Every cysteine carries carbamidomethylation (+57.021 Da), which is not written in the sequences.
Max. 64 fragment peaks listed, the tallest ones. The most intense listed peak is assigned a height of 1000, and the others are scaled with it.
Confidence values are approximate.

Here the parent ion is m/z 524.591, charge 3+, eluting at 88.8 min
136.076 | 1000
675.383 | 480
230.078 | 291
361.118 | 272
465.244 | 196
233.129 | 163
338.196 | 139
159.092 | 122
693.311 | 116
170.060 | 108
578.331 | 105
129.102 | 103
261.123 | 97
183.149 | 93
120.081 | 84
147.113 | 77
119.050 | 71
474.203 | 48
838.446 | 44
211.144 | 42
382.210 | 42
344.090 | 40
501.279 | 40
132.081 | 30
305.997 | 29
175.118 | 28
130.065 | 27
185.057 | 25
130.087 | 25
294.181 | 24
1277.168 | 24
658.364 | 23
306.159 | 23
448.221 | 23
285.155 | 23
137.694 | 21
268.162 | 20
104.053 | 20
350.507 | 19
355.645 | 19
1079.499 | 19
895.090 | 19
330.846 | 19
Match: DNMIPYYPLGNFK
How sure: very high
Also possible: none close
Modified residues: none
Elemental formula: C74H106N16O20S
Matched intensity: 82%
Bond coverage: 9 of 12
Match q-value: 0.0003
Taxon: Clostridioides difficile
Observed mass: 1570.751 Da
Residues the ladder does not order: D1-N2, P5-Y6, G10-N11
Labelled peaks:
104.05	imm(M)
120.08	imm(F)
129.10	y1-H2O+
130.09	y1-NH3+
136.08	imm(Y)
147.11	y1+
183.15	internal IP-CO
211.14	internal IP
230.08	b2+
233.13	y4++
261.12	internal PY
285.16	internal LGN
294.18	y2+
338.20	y6++
344.09	b3-NH3+
361.12	b3+
382.21	internal PLGN
448.22	y4-NH3+
465.24	y4+
474.20	b4+
578.33	y5+
658.36	y6-NH3+
675.38	y6+
838.45	y7+

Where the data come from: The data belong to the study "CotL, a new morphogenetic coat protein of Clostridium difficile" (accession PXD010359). The sample originates from Clostridioides difficile 630. Conditions of this sample: strain: 630; material: spores; extract: total spore proteins, urea 8 M. For digestion, trypsin was used. MS2 spectra: HCD, acquired on Q Exactive HF.